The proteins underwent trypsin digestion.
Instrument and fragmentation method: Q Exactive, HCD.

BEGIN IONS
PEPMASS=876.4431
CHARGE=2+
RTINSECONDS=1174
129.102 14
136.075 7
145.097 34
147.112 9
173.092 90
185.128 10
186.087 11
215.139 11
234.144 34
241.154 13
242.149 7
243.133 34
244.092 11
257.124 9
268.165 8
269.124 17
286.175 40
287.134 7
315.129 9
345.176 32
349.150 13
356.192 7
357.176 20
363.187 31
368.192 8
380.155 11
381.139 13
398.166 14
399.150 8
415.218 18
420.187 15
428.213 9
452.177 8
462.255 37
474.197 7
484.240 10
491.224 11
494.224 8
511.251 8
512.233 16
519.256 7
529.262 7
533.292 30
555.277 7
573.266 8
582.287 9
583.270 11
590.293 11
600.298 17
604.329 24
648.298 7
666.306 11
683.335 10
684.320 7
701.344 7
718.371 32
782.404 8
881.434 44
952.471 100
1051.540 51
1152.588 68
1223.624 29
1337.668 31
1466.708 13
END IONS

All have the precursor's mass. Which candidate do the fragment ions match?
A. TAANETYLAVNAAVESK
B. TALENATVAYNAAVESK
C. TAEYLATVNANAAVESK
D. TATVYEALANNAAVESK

B, TALENATVAYNAAVESK. The b and y ion matches total 8 for A, 20 for B, 8 for C and 8 for D.

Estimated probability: 99%
What each peak is:
| m/z | ion |
|---|---|
| 952.47 | y(9) |
| 173.09 | b(2) |
| 1152.59 | y(11) |
| 1051.54 | y(10) |
| 881.43 | y(8) |
| 286.18 | b(3) |
| 462.26 | y(4) |
| 234.14 | y(2) |
| 145.10 | a(2) |
| 243.13 | internal LE |
| 345.18 | y(3)-H2O |
| 718.37 | y(7) |
| 363.19 | y(3) |
| 1337.67 | y(13) |
| 533.29 | y(5) |
| 1223.62 | y(12) |
| 604.33 | y(6) |
| 357.18 | internal LEN |
| 415.22 | b(4) |
| 600.30 | b(6) |
| 269.12 | internal NAT-H2O |
| 512.23 | b(5)-NH3 |
| 420.19 | internal AYNA |
| 129.10 | y(1)-H2O |
| 1466.71 | y(14) |
| 349.15 | internal AYN |
| 215.14 | internal LE-CO |
| 583.27 | b(6)-NH3 |
| 186.09 | internal NA |
| 244.09 | internal EN |
| 683.34 | b(7)-H2O |
| 185.13 | internal AL |
| 315.13 | internal ENA |
| 428.21 | internal ALEN |
| 147.11 | y(1) |
| 257.12 | internal NAA |
| 582.29 | b(6)-H2O |
| 511.25 | b(5)-H2O |
| 268.17 | b(3)-H2O |
| 782.40 | b(8)-H2O |
| 287.13 | internal NAT |
| 529.26 | b(5) |
| 136.08 | Imm-Y |
| 356.19 | internal NAAV |
| 242.15 | internal AAV |
| 701.34 | b(7) |
| 684.32 | b(7)-NH3 |